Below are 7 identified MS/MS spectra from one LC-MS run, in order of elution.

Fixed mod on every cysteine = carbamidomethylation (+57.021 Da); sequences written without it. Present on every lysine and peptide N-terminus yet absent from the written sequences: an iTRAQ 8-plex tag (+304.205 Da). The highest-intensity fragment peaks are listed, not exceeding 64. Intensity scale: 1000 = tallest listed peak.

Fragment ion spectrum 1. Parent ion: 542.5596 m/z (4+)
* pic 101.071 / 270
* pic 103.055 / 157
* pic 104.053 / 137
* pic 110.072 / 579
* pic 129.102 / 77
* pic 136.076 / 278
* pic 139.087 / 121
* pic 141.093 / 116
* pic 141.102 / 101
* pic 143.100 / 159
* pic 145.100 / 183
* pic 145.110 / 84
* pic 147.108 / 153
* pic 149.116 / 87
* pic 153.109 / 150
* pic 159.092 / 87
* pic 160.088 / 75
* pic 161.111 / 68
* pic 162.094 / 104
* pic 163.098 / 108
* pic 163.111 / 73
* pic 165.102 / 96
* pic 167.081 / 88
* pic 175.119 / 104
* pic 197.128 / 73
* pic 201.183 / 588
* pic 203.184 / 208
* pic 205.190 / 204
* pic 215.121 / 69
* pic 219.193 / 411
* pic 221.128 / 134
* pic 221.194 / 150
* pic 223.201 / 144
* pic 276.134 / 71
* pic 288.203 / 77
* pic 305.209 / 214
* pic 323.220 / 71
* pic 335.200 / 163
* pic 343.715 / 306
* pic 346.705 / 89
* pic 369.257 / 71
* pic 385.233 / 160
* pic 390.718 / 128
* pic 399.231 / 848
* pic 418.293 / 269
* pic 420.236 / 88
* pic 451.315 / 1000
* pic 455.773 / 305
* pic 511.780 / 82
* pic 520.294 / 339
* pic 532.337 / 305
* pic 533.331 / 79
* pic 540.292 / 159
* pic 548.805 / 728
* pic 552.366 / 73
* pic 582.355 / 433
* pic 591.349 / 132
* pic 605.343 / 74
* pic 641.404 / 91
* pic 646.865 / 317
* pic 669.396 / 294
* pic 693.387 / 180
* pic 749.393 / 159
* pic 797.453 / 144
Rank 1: LNHQLEGLTFQMK [0.99]
Precursor error: +0.6 ppm | Species: Homo sapiens
Peak identities: {"y1": 451.32, "b4++": 399.23, "b7++": 548.81, "imm H": 110.07, "y2": 582.36, "b6++": 520.29, "b9-H2O++": 646.87, "b5++": 455.77, "b2": 532.34, "b3": 669.40, "imm Q": 101.07, "b1": 418.29, "whole tag": 305.21, "y3-NH3": 693.39, "b3++": 335.20, "b7-NH3++": 540.29, "b4": 797.45, "imm M": 104.05, "b4-NH3++": 390.72, "a3": 641.40, "b6-NH3++": 511.78, "b8++": 605.34, "FQ internal": 276.13}

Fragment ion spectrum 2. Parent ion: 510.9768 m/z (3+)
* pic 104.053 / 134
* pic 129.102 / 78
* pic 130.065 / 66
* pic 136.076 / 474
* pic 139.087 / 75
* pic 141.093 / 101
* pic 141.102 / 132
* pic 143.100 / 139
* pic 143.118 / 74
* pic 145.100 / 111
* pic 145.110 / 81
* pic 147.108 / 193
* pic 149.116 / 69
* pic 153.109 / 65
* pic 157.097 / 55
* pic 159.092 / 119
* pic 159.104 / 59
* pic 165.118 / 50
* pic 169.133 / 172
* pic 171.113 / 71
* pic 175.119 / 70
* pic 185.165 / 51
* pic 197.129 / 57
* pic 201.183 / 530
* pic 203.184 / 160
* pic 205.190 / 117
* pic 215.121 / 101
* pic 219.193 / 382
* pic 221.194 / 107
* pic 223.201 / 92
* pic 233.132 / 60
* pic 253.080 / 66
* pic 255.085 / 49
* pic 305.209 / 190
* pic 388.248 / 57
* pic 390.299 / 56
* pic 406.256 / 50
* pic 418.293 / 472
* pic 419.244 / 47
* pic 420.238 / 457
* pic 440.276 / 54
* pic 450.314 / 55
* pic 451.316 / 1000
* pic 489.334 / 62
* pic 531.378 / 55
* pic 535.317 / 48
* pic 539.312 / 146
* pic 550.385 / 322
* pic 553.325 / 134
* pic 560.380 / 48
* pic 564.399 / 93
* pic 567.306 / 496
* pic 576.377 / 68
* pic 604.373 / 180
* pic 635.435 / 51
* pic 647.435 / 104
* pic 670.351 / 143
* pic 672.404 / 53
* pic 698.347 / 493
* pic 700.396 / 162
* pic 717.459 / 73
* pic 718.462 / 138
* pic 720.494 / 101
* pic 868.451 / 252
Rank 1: DFMIGLVK [0.99]
Precursor error: -1.0 ppm | Species: Homo sapiens
Peak identities: {"y1": 451.32, "b2": 567.31, "b3": 698.35, "b1": 420.24, "y2": 550.39, "b5": 868.45, "whole tag": 305.21, "a2": 539.31, "a3": 670.35, "imm M": 104.05, "y4": 720.49}

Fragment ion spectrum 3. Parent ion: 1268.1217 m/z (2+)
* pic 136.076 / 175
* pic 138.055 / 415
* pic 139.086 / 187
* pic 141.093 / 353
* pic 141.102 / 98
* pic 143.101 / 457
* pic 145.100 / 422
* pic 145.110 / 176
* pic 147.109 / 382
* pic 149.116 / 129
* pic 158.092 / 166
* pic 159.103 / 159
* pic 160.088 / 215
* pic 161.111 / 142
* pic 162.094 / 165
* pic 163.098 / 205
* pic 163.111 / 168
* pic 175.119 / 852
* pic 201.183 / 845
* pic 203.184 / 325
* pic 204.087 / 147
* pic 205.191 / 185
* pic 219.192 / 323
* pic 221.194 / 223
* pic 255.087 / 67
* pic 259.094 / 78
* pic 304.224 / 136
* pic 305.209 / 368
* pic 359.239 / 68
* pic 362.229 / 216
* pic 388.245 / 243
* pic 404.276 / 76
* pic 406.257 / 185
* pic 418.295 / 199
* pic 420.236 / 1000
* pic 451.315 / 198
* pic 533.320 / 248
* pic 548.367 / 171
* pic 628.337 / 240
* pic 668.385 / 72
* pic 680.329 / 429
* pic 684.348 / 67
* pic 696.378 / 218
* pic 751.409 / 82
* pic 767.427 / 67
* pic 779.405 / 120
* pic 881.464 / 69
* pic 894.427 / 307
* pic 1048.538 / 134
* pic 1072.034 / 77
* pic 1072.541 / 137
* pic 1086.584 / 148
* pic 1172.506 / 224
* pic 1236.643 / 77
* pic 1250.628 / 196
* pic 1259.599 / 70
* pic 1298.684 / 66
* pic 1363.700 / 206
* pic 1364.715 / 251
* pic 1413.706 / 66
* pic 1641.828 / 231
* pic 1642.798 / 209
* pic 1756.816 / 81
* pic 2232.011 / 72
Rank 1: TCNVDYDIGATQCNFILAR [0.99]
Precursor error: +3.5 ppm | Species: Homo sapiens
Peak identities: {"y1": 175.12, "b3": 680.33, "b5": 894.43, "y12 M+1": 1364.72, "y14": 1641.83, "b7": 1172.51, "b12": 1642.80, "y12": 1363.70, "y11": 1250.63, "b1": 406.26, "imm Y": 136.08, "y1-NH3": 158.09, "b4": 779.41, "a4": 751.41, "y15": 1756.82, "p-NH3++": 1259.60, "y3": 359.24}

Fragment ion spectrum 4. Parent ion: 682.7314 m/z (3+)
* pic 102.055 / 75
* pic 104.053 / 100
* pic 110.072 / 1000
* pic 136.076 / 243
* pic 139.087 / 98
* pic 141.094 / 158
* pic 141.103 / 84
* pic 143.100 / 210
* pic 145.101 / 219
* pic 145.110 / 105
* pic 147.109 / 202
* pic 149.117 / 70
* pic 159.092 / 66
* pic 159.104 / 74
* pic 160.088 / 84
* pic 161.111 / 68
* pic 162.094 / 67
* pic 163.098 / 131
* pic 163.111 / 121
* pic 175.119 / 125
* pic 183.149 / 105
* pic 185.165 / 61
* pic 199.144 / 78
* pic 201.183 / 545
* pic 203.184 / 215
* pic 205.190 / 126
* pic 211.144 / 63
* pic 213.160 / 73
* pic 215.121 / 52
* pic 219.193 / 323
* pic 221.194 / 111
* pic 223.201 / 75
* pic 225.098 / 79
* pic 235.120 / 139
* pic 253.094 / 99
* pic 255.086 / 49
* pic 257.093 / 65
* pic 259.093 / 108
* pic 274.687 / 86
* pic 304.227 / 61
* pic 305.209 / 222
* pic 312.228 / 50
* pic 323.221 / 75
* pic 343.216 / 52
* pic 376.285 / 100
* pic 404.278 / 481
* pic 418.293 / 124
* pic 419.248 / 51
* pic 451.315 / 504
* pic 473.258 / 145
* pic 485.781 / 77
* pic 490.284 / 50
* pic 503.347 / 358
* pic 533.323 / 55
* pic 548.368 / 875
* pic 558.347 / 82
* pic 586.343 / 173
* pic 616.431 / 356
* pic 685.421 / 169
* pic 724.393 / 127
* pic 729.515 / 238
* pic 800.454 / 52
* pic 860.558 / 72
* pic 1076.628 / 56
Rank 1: VVLLMTDGIDHPK [0.99]
Precursor error: -3.9 ppm | Species: Homo sapiens
Peak identities: {"imm H": 110.07, "y2": 548.37, "y1": 451.32, "b1": 404.28, "b2": 503.35, "b3": 616.43, "b4": 729.52, "whole tag": 305.21, "y3": 685.42, "HP internal": 235.12, "imm M": 104.05, "a1": 376.29, "DH internal": 253.09, "y2++": 274.69, "DH-CO internal": 225.10, "y6++": 485.78, "VL internal": 213.16, "b5": 860.56, "VL-CO internal": 185.17, "b7": 1076.63, "y3++": 343.22, "y4": 800.45}

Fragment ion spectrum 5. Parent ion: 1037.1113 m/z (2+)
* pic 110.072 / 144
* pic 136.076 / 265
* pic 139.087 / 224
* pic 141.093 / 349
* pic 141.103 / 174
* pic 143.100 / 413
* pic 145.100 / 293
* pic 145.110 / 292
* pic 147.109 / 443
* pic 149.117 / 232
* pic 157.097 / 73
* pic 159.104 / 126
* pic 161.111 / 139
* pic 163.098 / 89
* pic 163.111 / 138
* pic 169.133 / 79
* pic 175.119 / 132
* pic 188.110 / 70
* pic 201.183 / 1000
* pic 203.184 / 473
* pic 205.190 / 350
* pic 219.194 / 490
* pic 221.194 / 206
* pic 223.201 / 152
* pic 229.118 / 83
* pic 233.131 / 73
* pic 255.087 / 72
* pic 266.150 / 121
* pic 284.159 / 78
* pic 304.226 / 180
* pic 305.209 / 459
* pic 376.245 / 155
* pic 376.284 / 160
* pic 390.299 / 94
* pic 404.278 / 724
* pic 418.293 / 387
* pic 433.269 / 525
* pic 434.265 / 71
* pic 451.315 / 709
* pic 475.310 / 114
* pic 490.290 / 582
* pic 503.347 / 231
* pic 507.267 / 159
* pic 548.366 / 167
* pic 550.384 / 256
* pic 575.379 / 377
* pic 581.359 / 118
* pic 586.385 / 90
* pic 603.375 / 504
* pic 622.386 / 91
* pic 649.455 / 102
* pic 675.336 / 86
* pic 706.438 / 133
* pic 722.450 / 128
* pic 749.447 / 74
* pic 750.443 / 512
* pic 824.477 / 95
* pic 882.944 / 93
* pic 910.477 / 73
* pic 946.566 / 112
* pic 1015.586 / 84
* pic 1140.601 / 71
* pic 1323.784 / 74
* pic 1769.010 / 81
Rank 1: QGIFPVSYVEVVK [0.99]
Precursor error: -2.5 ppm | Species: Homo sapiens
Peak identities: {"y1": 451.32, "b2": 490.29, "b1": 433.27, "b4": 750.44, "b3": 603.38, "whole tag": 305.21, "a3": 575.38, "imm Y": 136.08, "y2": 550.38, "a4": 722.45, "PVS-H2O internal": 266.15, "b6": 946.57, "y3": 649.46, "PVSYVE internal": 675.34, "b7-H2O": 1015.59, "PVS internal": 284.16, "y9": 1323.78}

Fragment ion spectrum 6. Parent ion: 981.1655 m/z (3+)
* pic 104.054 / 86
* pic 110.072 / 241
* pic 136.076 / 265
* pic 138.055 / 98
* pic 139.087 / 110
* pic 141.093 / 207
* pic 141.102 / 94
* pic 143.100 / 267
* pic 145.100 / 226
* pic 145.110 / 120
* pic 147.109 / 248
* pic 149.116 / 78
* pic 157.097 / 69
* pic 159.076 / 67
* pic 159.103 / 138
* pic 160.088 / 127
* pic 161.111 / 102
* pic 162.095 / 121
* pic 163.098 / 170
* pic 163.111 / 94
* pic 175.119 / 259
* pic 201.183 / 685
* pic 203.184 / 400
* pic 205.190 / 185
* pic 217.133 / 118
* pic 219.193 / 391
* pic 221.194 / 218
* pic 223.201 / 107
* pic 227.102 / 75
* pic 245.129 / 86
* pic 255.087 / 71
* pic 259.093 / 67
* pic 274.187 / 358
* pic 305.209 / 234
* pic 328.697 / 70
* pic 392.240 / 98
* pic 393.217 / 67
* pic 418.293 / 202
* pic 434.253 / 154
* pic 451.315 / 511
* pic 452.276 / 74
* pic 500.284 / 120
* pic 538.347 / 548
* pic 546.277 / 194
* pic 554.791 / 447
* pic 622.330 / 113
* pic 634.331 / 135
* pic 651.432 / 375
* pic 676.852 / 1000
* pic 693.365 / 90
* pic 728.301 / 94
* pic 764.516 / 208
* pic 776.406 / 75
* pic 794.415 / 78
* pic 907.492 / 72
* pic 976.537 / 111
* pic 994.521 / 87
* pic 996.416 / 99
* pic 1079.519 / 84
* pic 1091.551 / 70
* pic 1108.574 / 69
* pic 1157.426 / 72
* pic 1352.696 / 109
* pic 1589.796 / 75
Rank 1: STEATLSFGYLDPFPPEERPEVR [0.99]
Precursor error: -2.2 ppm | Species: Homo sapiens
Peak identities: {"y11++": 676.85, "y9++": 554.79, "y2": 274.19, "imm Y": 136.08, "y1": 175.12, "y9-NH3++": 546.28, "y4": 500.28, "b3": 622.33, "b7-H2O": 976.54, "y11": 1352.70, "b1": 392.24, "b4": 693.37, "b5": 794.42, "b12": 1589.80, "b5-H2O": 776.41, "b6": 907.49, "y5++": 328.70, "y9-NH3": 1091.55, "y9": 1108.57, "y6++": 393.22}

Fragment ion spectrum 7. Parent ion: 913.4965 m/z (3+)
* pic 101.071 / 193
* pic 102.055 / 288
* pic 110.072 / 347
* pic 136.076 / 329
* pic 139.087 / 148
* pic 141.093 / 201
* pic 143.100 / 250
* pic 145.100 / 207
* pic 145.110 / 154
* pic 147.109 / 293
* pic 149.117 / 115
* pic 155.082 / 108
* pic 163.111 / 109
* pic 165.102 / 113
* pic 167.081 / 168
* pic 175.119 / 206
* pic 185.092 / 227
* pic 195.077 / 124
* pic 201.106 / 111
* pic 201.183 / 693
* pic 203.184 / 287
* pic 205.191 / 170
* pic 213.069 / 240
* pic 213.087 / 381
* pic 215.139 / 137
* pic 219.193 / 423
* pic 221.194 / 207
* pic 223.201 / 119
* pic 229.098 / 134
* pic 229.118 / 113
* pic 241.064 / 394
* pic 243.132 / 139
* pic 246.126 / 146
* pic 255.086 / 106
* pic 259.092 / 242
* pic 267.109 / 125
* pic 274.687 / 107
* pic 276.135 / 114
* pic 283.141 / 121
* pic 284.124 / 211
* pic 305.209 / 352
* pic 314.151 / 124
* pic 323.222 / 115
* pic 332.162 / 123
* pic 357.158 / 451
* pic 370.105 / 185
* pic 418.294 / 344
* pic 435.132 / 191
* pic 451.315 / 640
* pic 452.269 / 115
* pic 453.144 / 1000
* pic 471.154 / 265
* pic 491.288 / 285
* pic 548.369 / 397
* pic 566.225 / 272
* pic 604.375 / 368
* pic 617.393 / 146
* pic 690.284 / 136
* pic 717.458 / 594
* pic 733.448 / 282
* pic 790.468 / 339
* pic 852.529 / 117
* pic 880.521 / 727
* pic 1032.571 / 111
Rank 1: WLLYPMQVELEGGQGPGQK [0.90]
Precursor error: -1.7 ppm | Species: Homo sapiens
Peak identities: {"b4": 880.52, "y1": 451.32, "b3": 717.46, "PMQ internal": 357.16, "b2": 604.38, "y5": 790.47, "imm Y": 136.08, "imm E": 102.06, "b1": 491.29, "y4": 733.45, "imm Q": 101.07, "QGP internal": 283.14, "a4": 852.53, "y8": 1032.57}

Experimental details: The sample was taken from Homo sapiens. Sample conditions: material: uterosacral ligament connective tissue. The protein sample was treated with trypsin for digestion. Tandem mass spectra were obtained on Q Exactive.